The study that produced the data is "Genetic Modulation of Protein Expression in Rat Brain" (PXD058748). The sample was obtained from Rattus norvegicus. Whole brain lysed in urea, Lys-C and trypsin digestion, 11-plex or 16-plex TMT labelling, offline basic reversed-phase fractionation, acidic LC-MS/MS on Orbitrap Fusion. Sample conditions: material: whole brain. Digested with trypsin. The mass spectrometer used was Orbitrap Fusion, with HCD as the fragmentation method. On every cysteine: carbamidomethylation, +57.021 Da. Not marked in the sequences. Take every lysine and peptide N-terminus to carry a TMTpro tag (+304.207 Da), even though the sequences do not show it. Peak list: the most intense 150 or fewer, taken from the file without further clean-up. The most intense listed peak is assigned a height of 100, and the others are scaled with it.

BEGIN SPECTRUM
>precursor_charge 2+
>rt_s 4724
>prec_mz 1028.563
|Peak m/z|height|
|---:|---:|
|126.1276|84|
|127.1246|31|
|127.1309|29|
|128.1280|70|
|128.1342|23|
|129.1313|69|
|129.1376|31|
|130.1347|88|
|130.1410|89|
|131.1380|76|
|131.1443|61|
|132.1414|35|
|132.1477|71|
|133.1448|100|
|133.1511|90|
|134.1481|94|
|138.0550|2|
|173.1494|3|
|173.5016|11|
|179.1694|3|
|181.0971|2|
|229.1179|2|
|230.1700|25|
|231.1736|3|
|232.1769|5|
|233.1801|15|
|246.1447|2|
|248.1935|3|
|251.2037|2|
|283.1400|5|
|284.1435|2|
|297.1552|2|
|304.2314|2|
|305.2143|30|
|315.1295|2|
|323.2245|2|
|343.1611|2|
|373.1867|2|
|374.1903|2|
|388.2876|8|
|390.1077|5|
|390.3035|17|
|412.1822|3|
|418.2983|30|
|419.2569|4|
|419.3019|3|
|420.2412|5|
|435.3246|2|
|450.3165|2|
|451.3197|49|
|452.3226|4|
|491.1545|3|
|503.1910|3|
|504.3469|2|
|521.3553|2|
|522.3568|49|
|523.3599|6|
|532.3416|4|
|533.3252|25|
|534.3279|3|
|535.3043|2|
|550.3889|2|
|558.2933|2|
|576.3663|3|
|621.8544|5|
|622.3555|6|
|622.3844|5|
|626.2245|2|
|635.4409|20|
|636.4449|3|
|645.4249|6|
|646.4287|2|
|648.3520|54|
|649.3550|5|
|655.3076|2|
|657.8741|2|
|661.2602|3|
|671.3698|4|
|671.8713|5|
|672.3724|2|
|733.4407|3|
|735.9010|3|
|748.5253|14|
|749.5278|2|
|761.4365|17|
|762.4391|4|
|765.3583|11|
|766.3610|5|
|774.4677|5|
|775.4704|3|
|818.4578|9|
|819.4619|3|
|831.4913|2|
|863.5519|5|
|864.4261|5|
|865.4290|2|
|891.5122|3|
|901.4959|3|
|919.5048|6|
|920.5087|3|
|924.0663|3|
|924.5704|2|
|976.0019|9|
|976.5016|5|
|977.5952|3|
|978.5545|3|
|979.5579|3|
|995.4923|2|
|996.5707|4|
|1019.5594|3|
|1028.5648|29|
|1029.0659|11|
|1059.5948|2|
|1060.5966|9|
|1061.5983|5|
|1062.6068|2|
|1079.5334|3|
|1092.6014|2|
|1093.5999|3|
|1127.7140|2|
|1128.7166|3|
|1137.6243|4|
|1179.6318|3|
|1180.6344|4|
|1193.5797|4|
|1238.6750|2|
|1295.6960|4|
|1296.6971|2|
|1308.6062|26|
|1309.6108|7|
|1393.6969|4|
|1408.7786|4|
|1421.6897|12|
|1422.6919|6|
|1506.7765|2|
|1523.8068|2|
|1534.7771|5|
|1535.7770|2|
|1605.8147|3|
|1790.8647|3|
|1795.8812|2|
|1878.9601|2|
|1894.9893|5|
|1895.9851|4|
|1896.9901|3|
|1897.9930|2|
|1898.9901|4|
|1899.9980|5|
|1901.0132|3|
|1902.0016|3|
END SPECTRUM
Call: LDDLGTCNDLIAK (0.99)
Modifications: only the fixed ones
Molecular formula: C76[13C]14H152N18[15N]4O29S
Protein: Oxysterol-binding protein (Osbp2, D3ZHG4)
Position in protein: 299-311
Protein's organism: Rattus norvegicus
Labelled peaks: y1+ at 451.3197, y2+ at 522.3568, y3+ at 635.4409, y4+ at 748.5253, y5+ at 863.5519, y6+ at 977.5952, y7+ at 1137.6243, y8+ at 1238.6750, y9+ at 1295.6960, y10+ at 1408.7786, y11+ at 1523.8068, b1+ at 418.2983, b2+ at 533.3252, b3+ at 648.3520, b4+ at 761.4365, b5+ at 818.4578, b6+ at 919.5048, b7+ at 1079.5334, b8+ at 1193.5797, b9+ at 1308.6062, b10+ at 1421.6897, b11+ at 1534.7771, b12+ at 1605.8147, y2-H2O+ at 504.3469, y11-NH3+ at 1506.7765, b6-H2O+ at 901.4959, a1+ at 390.3035, a4+ at 733.4407, a6+ at 891.5122, a10+ at 1393.6969, parent-H2O++ at 1019.5594, parent++ at 1028.5648, internal DL at 229.1179, internal NDL at 343.1611, internal CND at 390.1077, internal TCND at 491.1545, internal CNDL at 503.1910, intact tag at 305.2143, reporter ion at 126.1276, reporter ion at 127.1246, reporter ion at 127.1309, reporter ion at 128.1280, reporter ion at 128.1342, reporter ion at 129.1313, reporter ion at 129.1376, reporter ion at 130.1347, reporter ion at 130.1410, reporter ion at 131.1380, reporter ion at 131.1443, reporter ion at 132.1414, reporter ion at 132.1477, reporter ion at 133.1448, reporter ion at 133.1511, reporter ion at 134.1481, b1+ 13C at 419.3019, y1+ 13C at 452.3226, y2+ 13C at 523.3599, b2+ 13C at 534.3279, y3+ 13C at 636.4449, b3+ 13C at 649.3550, y4+ 13C at 749.5278, b4+ 13C at 762.4391, b5+ 13C at 819.4619, b6+ 13C at 920.5087, parent++ 13C at 1029.0659, y9+ 13C at 1296.6971, b9+ 13C at 1309.6108, b10+ 13C at 1422.6919, b11+ 13C at 1535.7770